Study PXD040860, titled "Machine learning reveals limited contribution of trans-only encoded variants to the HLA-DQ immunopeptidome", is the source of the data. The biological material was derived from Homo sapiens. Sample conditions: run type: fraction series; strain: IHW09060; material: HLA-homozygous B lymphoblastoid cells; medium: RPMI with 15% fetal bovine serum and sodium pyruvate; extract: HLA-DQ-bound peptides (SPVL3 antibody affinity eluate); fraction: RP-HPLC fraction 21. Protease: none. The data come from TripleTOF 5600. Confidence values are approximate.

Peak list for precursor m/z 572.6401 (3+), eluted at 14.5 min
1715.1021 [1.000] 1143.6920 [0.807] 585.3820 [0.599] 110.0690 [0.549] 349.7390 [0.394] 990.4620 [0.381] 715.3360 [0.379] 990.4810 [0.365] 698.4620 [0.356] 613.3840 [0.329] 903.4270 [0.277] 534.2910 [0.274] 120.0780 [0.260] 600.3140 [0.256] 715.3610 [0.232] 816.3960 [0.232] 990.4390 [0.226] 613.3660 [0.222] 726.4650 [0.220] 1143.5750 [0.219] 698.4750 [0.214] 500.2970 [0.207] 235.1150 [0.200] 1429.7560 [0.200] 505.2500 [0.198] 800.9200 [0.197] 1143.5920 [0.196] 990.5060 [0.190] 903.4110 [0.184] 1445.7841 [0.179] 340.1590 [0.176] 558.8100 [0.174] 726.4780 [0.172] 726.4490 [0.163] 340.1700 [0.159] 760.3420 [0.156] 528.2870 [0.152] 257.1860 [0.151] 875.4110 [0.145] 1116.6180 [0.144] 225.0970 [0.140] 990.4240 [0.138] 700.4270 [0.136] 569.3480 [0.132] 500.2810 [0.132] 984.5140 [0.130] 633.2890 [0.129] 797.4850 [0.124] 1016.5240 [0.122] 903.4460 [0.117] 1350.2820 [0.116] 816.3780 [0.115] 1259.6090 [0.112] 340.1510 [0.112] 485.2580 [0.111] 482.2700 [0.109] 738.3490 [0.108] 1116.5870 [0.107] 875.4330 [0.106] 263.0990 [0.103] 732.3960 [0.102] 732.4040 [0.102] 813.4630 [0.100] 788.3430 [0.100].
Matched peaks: a(5) (585.3820), imm. H (110.0690), y(9) (990.4620), y(6) (715.3360), b(5) (613.3840), y(8) (903.4270), imm. F (120.0780), y(5) (600.3140), y(7) (816.3960), b(6) (726.4650), a(6) (698.4750), b(4) (500.2970), b(14)^2 (800.9200), y(13) (1445.7841), y(3) (340.1590), b(10)^2 (558.8100), int(FLSH) (485.2580), b(4)-H2O (482.2700), b(10) (1116.5870), b(13)^2 (732.3960)
Call: NRKTLISSTDFLSHP (confidence 0.99)
Molecular formula: C75H122N22O24 | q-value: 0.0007 | Species: Homo sapiens | Stretches of unproven order: N1-R2, K3-T4, F11-L12